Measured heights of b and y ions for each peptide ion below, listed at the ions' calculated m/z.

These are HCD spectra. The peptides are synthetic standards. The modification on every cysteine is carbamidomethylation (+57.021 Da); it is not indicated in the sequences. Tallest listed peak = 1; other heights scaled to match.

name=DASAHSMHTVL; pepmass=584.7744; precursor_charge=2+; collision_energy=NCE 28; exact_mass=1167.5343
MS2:
132.102:0.070 <y(1)>
187.071:0.080 <b(2)>
231.170:0.170 <y(2)>
274.103:0.080 <b(3)>
332.218:0.020 <y(3)>
412.708:0.030 <y(7)^2>
419.169:0.360 <b(8)^2>
469.277:0.050 <y(4)>
469.693:1.000 <b(9)^2>
482.199:0.080 <b(5)>
491.742:0.110 <y(9)^2>
519.227:0.360 <b(10)^2>
527.261:0.080 <y(10)^2>
569.231:0.040 <b(6)>
687.349:0.060 <y(6)>
700.272:0.060 <b(7)>
824.408:0.100 <y(7)>
837.331:0.120 <b(8)>
895.445:0.020 <y(8)>
938.378:0.070 <b(9)>
982.477:0.040 <y(9)>
1037.447:0.030 <b(10)>

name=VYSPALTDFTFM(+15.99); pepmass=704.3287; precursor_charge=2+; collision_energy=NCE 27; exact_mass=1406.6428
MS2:
166.053:1.000 <y(1)>
263.139:0.320 <b(2)>
313.122:0.950 <y(2)>
350.171:0.210 <b(3)>
414.169:0.310 <y(3)>
518.261:0.090 <b(5)>
561.238:0.140 <y(4)>
631.345:0.210 <b(6)>
676.265:0.170 <y(5)>
732.393:0.130 <b(7)>
777.312:0.260 <y(6)>
847.420:0.050 <b(8)>
890.396:0.080 <y(7)>
961.434:0.020 <y(8)>
994.488:0.060 <b(9)>
1058.486:0.210 <y(9)>
1095.536:0.060 <b(10)>
1145.518:0.090 <y(10)>
1242.604:0.030 <b(11)>

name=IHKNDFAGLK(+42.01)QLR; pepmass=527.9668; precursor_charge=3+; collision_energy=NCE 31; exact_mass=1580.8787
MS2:
175.119:0.120 <y(1)>
251.150:0.190 <b(2)>
288.203:0.120 <y(2)>
293.687:0.140 <y(4)^2>
304.661:0.070 <b(5)^2>
350.229:0.110 <y(5)^2>
378.195:0.090 <b(6)^2>
378.740:0.120 <y(6)^2>
379.245:0.030 <b(3)>
413.714:0.070 <b(7)^2>
414.259:0.050 <y(7)^2>
416.262:0.370 <y(3)>
442.225:0.060 <b(8)^2>
493.288:0.030 <b(4)>
498.767:0.040 <b(9)^2>
583.819:0.020 <b(10)^2>
586.367:0.820 <y(4)>
608.315:0.120 <b(5)>
647.849:0.020 <b(11)^2>
666.375:0.210 <y(11)^2>
699.451:0.220 <y(5)>
734.905:0.200 <y(12)^2>
755.383:0.060 <b(6)>
756.473:1.000 <y(6)>
826.421:0.080 <b(7)>
827.510:0.340 <y(7)>
883.442:0.110 <b(8)>
974.578:0.050 <y(8)>
996.526:0.050 <b(9)>
1089.605:0.020 <y(9)>
1203.648:0.050 <y(10)>

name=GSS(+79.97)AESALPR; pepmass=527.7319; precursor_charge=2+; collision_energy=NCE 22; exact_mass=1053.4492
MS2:
145.061:0.070 <b(2)>
175.119:0.050 <y(1)>
272.172:0.700 <y(2)>
312.059:0.080 <b(3)>
336.687:0.030 <y(6)^2>
383.096:0.030 <b(4)>
385.256:0.370 <y(3)>
455.705:0.040 <y(8)^2>
456.293:0.290 <y(4)>
499.221:0.030 <y(9)^2>
512.139:0.210 <b(5)>
543.325:1.000 <y(5)>
599.171:0.050 <b(6)>
670.208:0.090 <b(7)>
672.367:0.560 <y(6)>
743.405:0.210 <y(7)>
783.292:0.090 <b(8)>
910.403:0.070 <y(8)>

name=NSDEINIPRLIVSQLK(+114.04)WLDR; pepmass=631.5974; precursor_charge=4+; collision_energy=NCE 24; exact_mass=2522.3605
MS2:
175.119:0.100 <y(1)>
202.082:0.430 <b(2)>
290.146:0.150 <y(2)>
403.230:0.110 <y(3)>
416.227:0.090 <y(5)^2>
446.152:0.070 <b(4)>
472.769:0.120 <y(6)^2>
580.009:0.210 <y(13)^3>
589.309:0.440 <y(4)>
617.704:0.100 <y(14)^3>
655.718:0.500 <y(15)^3>
693.413:0.500 <y(16)^3>
736.427:0.380 <y(17)^3>
774.769:1.000 <y(18)^3>
803.780:0.360 <y(19)^3>
831.447:0.280 <y(5)>
869.510:0.340 <y(13)^2>
926.052:0.050 <y(14)^2>
944.531:0.080 <y(6)>
983.073:0.220 <y(15)^2>
1039.615:0.060 <y(16)^2>
1159.622:0.090 <y(8)>

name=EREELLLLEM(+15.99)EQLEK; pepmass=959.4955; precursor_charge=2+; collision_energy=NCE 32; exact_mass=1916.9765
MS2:
147.113:0.330 <y(1)>
276.155:0.390 <y(2)>
286.151:0.100 <b(2)>
389.239:0.400 <y(3)>
415.194:0.060 <b(3)>
442.248:0.040 <b(7)^2>
498.790:0.060 <b(8)^2>
517.298:0.250 <y(4)>
544.236:0.270 <b(4)>
563.311:0.100 <b(9)^2>
574.797:0.020 <y(9)^2>
646.341:0.190 <y(5)>
657.320:0.230 <b(5)>
687.881:0.010 <y(11)^2>
701.350:0.040 <b(11)^2>
752.402:0.070 <y(12)^2>
765.379:0.130 <b(12)^2>
770.404:0.660 <b(6)>
793.376:0.140 <y(6)>
816.924:0.030 <y(13)^2>
883.488:1.000 <b(7)>
886.443:0.040 <b(14)^2>
894.974:0.260 <y(14)^2>
922.419:0.220 <y(7)>
996.572:0.810 <b(8)>
1035.503:0.180 <y(8)>
1125.615:0.640 <b(9)>
1148.587:0.150 <y(9)>
1261.671:0.070 <y(10)>
1272.650:0.140 <b(10)>
1374.755:0.040 <y(11)>
1401.693:0.160 <b(11)>
1529.752:0.140 <b(12)>
1642.836:0.080 <b(13)>

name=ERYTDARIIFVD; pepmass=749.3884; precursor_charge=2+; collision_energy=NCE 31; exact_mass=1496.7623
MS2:
233.113:0.080 <y(2)>
286.151:0.130 <b(2)>
380.182:0.030 <y(3)>
446.717:0.120 <b(7)^2>
449.214:0.020 <b(3)>
503.259:0.070 <b(8)^2>
559.801:0.120 <b(9)^2>
633.336:0.360 <b(10)^2>
665.289:1.000 <b(5)>
682.870:0.590 <b(11)^2>
684.867:0.620 <y(11)^2>
833.488:0.890 <y(7)>
948.515:0.030 <y(8)>
1049.563:0.050 <y(9)>
1212.626:0.160 <y(10)>

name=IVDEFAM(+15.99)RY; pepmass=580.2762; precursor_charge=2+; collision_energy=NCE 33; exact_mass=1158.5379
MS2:
182.081:0.074 <y(1)>
213.160:0.277 <b(2)>
328.187:0.128 <b(3)>
338.182:0.053 <y(2)>
457.229:0.021 <b(4)>
485.218:0.064 <y(3)>
556.255:0.202 <y(4)>
703.323:0.266 <y(5)>
832.366:0.223 <y(6)>
947.393:1.000 <y(7)>
1046.461:0.234 <y(8)>